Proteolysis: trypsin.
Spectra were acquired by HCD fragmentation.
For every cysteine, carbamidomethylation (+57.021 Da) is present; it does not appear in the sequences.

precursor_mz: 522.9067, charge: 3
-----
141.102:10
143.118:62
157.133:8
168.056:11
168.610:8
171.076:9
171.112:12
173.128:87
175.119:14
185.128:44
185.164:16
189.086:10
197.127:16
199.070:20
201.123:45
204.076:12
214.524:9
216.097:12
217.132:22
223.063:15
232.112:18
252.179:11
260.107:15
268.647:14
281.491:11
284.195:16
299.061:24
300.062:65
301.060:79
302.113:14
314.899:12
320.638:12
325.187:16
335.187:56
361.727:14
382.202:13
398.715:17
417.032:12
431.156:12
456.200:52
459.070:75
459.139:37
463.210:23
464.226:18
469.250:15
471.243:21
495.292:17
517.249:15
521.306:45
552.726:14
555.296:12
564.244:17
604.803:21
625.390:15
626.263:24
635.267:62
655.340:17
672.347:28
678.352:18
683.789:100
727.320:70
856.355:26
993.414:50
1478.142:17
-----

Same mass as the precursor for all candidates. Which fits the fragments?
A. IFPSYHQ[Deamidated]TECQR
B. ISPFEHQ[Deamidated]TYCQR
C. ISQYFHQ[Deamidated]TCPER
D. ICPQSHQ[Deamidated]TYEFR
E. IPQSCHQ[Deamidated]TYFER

B, peptide ISPFEHQ[Deamidated]TYCQR. Matched b and y ions: 4 for A, 10 for B, 4 for C, 2 for D and 2 for E.

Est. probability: 99%
Annotation:
683.789: y(10)++
173.128: a(2)
727.320: y(5)
635.267: y(9)++
456.200: y(10)+++
993.414: y(7)
201.123: b(2)
856.355: y(6)
626.263: y(4)
463.210: y(3)
232.112: y(3)++
552.726: y(8)-H2O++
175.119: y(1)